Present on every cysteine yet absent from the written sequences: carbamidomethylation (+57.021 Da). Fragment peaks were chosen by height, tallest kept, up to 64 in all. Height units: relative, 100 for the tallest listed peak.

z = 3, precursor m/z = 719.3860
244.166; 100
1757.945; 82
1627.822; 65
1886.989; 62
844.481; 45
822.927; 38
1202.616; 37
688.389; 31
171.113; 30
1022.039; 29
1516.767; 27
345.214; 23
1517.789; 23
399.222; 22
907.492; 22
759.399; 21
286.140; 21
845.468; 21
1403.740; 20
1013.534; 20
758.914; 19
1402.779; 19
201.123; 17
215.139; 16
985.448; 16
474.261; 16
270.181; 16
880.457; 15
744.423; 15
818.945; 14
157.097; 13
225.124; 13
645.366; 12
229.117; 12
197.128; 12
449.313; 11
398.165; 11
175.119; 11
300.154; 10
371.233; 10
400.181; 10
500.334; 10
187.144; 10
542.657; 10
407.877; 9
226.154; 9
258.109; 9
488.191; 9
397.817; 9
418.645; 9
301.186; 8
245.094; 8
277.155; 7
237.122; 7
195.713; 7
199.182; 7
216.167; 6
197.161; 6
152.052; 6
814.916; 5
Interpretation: IGVEIQNSLDDKGVTLETPK
Est. probability: 0.99
Other possibilities: none
Mods: none | Molecular formula: C93H158N24O34 | Mass error: -0.5 ppm | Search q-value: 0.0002 | From protein: Uncharacterized protein (EMF1, A0A1D8PQ33) | Residues: 87-106 | Taxon: Candida albicans | Measured neutral mass: 2155.136 Da | Order not shown by the fragments: N7-L9, D10-K12, G13-V14, T15-L16, P19-K20
Assignments: [(244.166, "y2+"), (345.214, "y3+"), (474.261, "y4+"), (688.389, "y6+"), (844.481, "y8+"), (1202.616, "y11+"), (1516.767, "y14+"), (822.927, "y15++"), (1757.945, "y16+"), (1886.989, "y17+"), (1022.039, "y19++"), (171.113, "b2+"), (270.181, "b3+"), (399.222, "b4+"), (226.154, "y2-H2O+"), (229.117, "y4-NH3++"), (1627.822, "y15-NH3+"), (1013.534, "y19-NH3++"), (157.097, "internal GV"), (187.144, "internal TL-CO"), (197.128, "internal TL-H2O"), (201.123, "internal SL"), (215.139, "internal TL"), (286.140, "internal GVE")]

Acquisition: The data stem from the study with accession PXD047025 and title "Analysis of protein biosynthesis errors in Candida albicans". Biological source: Candida albicans. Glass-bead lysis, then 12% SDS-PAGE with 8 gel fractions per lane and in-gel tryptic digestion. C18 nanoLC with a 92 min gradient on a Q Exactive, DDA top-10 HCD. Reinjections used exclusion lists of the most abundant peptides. Conditions of this sample: strain: T0; genotype: wild type; material: cells; medium: YPD; time: exponential phase (OD 1.0-1.5). For digestion, trypsin was used. Instrument of acquisition: Q Exactive.